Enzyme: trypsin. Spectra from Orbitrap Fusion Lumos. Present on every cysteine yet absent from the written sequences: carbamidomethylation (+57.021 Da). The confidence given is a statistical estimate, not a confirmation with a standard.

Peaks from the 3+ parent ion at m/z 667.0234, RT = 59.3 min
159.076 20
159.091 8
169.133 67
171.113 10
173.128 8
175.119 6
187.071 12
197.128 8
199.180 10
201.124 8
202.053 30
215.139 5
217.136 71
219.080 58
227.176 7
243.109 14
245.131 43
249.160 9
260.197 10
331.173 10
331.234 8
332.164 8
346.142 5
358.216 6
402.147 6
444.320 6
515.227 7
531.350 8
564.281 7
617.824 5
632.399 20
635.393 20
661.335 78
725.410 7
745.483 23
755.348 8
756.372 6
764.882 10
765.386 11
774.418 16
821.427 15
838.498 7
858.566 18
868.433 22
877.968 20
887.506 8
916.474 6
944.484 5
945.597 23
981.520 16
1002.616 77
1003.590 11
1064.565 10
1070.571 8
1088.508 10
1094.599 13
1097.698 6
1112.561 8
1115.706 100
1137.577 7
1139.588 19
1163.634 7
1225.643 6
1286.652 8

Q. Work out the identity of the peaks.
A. 260.197 is y2; 564.281 is y5; 661.335 is y6; 331.173 is y6^2+; 774.418 is y7; 887.506 is y8; 1139.588 is y10; 1286.652 is y11; 764.882 is y13^2+; 821.427 is y14^2+; 877.968 is y15^2+; 245.131 is b2; 358.216 is b3; 1112.561 is b9; 1225.643 is b10; 756.372 is y13-17^2+; 217.136 is a2; 402.147 is internal PGSC; 515.227 is internal PGSCI; 765.386 is y13^2+ 13C

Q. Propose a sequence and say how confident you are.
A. LMLLNQFHDILPGSCIK
Probability: 0.99

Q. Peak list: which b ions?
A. b2, b3, b9 and b10.

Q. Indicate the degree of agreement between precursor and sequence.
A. Taking 667.0216 as the calculated m/z, the error equals +2.6 ppm.